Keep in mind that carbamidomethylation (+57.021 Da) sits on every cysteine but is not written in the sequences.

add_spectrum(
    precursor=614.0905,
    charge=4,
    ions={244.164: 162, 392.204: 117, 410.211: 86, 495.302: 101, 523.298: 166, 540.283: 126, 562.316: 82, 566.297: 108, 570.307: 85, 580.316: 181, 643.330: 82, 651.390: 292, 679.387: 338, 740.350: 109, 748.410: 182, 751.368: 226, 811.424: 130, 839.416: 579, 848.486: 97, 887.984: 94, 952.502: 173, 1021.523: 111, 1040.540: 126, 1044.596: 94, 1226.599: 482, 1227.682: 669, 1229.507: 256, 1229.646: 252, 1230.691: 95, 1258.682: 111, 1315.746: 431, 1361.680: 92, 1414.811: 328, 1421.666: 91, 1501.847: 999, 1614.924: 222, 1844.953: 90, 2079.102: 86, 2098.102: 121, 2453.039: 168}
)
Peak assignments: 1501.847 = y14; 1227.682 = y11-17; 839.416 = b8; 1315.746 = y12; 679.387 = b7; 1414.811 = y13; 651.390 = a7; 1614.924 = y15; 580.316 = b6; 952.502 = b9; 523.298 = b5; 244.164 = y2; 811.424 = a8; 1040.540 = b20-17(2+); 392.204 = b4-18; 1021.523 = b10-18; 495.302 = a5; 887.984 = y16(2+); 2079.102 = b20-18; 410.211 = b4
Assignment: SGKHIGVCISVANNRLFVGSIPK (prob. 90%)
Formula: C108H181N33O30S; Calculated monoisotopic mass: 2452.3373 Da; Matched intensity: 65%; Protein: Heterogeneous nuclear ribonucleoprotein Q (Syncrip, Q7TMK9); Precursor neutral mass: 2452.333 Da; Residues whose order the peaks leave open: S1-H4, A12-I21, P22-K23

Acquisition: The biological material was derived from Mus musculus. Sample conditions: treatment: proximity-dependent biotinylation of Lima1 interactors; extract: anti-biotin antibody enrichment of biotinylated peptides. The peptides come from proteins digested with trypsin. Data acquired on timsTOF Pro. Charge deconvolution was applied to those fragments whose charge was readable.